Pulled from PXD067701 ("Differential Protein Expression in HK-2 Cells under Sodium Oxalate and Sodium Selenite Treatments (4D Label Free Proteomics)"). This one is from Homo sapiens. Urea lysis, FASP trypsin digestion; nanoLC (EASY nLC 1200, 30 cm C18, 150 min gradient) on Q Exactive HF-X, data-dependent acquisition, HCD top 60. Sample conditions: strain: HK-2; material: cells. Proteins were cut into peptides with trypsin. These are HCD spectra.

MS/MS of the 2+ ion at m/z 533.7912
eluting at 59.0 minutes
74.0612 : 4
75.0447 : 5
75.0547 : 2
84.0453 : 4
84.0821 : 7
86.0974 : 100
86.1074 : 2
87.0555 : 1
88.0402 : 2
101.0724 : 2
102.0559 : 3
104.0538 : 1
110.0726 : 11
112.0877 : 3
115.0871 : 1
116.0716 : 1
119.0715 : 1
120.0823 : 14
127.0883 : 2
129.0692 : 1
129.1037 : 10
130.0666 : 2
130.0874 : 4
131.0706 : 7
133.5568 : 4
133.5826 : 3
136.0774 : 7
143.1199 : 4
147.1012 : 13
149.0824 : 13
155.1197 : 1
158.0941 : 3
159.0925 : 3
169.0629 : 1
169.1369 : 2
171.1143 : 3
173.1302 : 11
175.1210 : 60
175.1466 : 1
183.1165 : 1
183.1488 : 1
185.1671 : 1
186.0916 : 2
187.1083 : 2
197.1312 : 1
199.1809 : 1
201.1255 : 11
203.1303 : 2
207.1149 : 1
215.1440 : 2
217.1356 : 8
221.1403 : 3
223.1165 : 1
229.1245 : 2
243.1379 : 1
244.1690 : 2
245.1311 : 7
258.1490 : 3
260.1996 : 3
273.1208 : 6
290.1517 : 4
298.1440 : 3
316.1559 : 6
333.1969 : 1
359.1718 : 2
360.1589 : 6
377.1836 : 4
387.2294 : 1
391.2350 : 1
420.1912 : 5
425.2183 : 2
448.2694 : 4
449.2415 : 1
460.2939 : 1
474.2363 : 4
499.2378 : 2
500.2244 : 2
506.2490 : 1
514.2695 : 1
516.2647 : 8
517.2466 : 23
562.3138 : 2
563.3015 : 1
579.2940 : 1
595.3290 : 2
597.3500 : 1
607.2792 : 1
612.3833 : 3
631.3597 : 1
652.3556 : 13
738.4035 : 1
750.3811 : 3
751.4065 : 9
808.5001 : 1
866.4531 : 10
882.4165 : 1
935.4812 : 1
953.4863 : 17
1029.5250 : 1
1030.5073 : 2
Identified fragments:
84.0821	immonium K-NH3
86.0974	immonium L/I
88.0402	immonium D
104.0538	immonium M
120.0823	immonium F
129.1037	y(1)-H2O
130.0874	y(1)-NH3
173.1302	a(2)
183.1165	b(2)-H2O
201.1255	b(2)
260.1996	y(2)
298.1440	b(3)-H2O
316.1559	b(3)
425.2183	y(8)-NH3++
595.3290	y(5)
652.3556	y(6)
866.4531	y(8)
935.4812	y(9)-H2O
953.4863	y(9)
Likeliest peptide: ISDVGFGMLK, probability 99%
Modified residues: none | Molecular formula: C48H79N11O14S | Monoisotopic mass: 1065.5529 Da | Protein: Alkyldihydroxyacetonephosphate synthase, peroxisomal (AGPS, O00116) | Position in protein: 631-640 | Taxon: Homo sapiens | Specificity: one end was not made by the enzyme